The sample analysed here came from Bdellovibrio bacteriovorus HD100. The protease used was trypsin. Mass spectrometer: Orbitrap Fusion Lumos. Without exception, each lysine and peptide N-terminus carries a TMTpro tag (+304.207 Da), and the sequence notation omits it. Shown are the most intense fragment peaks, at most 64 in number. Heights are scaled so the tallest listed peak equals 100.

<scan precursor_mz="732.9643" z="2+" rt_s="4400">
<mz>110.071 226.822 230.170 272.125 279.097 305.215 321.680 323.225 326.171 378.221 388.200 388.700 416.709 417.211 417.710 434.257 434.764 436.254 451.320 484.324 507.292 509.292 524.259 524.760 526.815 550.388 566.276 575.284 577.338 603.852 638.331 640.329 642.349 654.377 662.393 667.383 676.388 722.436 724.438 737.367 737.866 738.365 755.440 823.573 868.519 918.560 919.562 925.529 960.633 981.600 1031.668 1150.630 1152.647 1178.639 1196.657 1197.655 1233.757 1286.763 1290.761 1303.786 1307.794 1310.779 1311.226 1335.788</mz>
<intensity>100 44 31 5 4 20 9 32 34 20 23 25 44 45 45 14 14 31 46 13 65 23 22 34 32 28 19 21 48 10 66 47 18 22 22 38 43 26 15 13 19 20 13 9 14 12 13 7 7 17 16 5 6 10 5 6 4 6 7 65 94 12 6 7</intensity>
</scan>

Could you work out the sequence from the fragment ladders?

Precursor at m/z 732.9643 and 2+, hence neutral mass 1463.914 Da.

y series, read from the C-terminus, starting from water plus a proton (19.018):
y 484.324: +465.306 = unidentified residues
y 823.573: +339.249 = unidentified residues
y 960.633: +137.060 = H
y 1031.668: +71.035 = A
The whole peptide (MH+) lies 433.25 above the last y ion, matching E with the terminal +304.21

b series (read from the N-terminus; start 1.007, a proton):
b1 434.257: +433.250 = E with the terminal +304.21
b3 642.349: +208.092 = tentatively A + H, order unknown
b4 755.440: +113.091 = L/I
b5 868.519: +113.079 = L/I
b6 981.600: +113.081 = L/I
From the final b ion to the full peptide (MH+, water subtracted): 465.31 = unidentified residues

Reading, N- to C-terminus: EAHLLL[465.306 Da] (unresolved stretches are given as masses). Any L could be I.

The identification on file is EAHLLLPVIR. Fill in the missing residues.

PVIR weighs 465.306, for the gap of 465.306.
Total: 1463.915 Da calculated, 1463.914 Da from the precursor.

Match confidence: 0.99
Peak annotations: 110.071 is H immonium; 305.215 is cleaved tag; 642.349 is b3; 981.600 is b6; 1031.668 is y9; 868.519 is b5; 434.764 is b5^2; 434.257 is b1; 484.324 is y4; 755.440 is b4; 823.573 is y7; 960.633 is y8